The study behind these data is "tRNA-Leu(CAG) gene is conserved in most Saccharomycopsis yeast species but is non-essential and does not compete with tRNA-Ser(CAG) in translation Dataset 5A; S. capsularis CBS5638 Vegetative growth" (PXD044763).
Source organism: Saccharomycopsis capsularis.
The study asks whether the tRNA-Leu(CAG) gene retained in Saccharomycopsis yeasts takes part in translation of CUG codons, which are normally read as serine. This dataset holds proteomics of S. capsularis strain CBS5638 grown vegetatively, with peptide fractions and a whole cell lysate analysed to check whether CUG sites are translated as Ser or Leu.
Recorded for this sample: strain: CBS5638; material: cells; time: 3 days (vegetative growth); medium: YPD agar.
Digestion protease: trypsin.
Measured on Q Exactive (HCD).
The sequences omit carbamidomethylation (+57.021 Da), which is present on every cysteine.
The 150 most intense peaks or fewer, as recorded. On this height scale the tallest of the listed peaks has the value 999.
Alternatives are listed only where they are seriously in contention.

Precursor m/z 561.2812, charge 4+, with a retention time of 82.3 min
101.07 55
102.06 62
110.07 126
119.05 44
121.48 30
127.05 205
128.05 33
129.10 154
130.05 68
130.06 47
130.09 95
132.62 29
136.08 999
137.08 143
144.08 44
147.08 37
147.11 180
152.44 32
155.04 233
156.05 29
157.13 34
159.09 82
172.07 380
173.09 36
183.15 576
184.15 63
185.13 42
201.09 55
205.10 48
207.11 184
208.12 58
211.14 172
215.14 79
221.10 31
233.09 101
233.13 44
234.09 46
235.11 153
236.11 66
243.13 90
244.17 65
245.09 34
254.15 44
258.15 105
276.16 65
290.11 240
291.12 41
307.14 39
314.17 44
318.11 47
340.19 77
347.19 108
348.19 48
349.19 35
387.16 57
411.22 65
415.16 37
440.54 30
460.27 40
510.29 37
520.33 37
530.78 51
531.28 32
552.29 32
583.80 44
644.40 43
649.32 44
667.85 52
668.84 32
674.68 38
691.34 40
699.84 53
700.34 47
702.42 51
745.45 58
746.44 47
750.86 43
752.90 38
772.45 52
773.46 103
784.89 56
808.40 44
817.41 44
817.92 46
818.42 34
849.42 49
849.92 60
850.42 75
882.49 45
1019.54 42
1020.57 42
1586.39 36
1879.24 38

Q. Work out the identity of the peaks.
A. y1 +K at 147.11; y2 +E at 276.16; y3 +A at 347.19; y4 +L at 460.27; y6 +AL at 644.40; y7 +T at 745.45; y8 +H at 882.49; y9 +H at 1019.54; y9^2 at 510.29; y10^2 +M[Oxidation] at 583.80; y11^2 +M at 649.32; y12^2 +T at 699.84; y14^2 +AV at 784.89; y15^2 +E at 849.42; b2 +GN at 172.07; y1-H2O at 129.10; y1-NH3 at 130.09; y2-H2O at 258.15; y12-CH4SO^2 at 667.85; y12-NH3^2 at 691.34; y14-CH4SO^2 at 752.90; b2-NH3 at 155.04; b3-NH3 at 318.11; b4-NH3 at 415.16; a2 at 144.08; a3 at 307.14; int. AL-CO at 157.13; int. TA at 173.09; int. PI-CO at 183.15; int. AL at 185.13; int. EA at 201.09; int. TM-CO at 205.10; int. PI at 211.14; int. IE-CO at 215.14; int. TM at 233.09; int. IE at 243.13; int. IEA at 314.17; int. PIE at 340.19; int. PIEA at 411.22; immonium E at 102.06; immonium H at 110.07; immonium Y at 136.08; immonium Y M+1 at 137.08; b2-NH3 M+1 at 156.05; int. PI-CO M+1 at 184.15; y3 M+1 at 348.19; y12^2 M+1 at 700.34

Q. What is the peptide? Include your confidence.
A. GNYPIEAVTMM[Oxidation]HHTALLAEK (prob. 0.90); alternatively GNYPIEAVTM[Oxidation]MHHTALLAEK (prob. 0.10)

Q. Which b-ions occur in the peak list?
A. b2.

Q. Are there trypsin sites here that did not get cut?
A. None.

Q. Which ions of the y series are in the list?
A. y1, y2, y3, y4, y6, y7, y8, y9, y10, y11, y12, y14 and y15.